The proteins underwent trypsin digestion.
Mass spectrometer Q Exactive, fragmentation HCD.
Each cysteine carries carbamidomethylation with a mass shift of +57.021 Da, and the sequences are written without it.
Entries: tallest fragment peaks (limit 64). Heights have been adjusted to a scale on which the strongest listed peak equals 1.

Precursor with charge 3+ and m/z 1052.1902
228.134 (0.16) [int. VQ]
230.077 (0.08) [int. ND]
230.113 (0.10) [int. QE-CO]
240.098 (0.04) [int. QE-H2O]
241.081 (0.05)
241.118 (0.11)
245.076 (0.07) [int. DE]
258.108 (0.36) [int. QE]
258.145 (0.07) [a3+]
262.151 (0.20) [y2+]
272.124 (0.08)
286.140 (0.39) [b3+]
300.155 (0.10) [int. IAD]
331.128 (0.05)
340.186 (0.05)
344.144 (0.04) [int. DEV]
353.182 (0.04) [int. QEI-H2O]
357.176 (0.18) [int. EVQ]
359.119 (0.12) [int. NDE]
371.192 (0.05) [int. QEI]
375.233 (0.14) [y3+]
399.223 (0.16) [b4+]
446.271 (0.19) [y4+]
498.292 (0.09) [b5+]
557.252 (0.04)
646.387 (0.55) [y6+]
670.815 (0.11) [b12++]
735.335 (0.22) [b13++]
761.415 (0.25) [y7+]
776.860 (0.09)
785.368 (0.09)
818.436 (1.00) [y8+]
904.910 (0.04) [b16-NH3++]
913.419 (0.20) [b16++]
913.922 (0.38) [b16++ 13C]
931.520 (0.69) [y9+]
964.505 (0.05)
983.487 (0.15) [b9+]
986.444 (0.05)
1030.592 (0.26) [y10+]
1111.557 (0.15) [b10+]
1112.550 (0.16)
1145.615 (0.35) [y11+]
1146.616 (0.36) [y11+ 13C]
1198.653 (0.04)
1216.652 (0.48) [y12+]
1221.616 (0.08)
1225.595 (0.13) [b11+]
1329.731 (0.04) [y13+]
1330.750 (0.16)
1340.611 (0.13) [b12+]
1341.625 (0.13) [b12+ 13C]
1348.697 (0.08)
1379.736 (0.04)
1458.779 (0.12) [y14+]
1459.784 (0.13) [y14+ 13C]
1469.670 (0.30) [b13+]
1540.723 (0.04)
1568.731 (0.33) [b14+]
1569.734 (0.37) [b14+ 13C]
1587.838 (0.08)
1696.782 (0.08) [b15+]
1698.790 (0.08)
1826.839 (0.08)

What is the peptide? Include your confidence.
N[+0.9840]AVIVAHNYQNDEVQEIADVIGDSLALSR
Reliability: 95%

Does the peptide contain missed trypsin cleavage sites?
Zero missed sites.

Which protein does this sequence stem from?
Quinolinate synthase (nadA, A3DHX9, Acetivibrio thermocellus), residues 19 to 47.

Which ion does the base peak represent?
The signal at m/z 818.436 corresponds to y8+, namely the last 8 residues (GDSLALSR), charge 1+.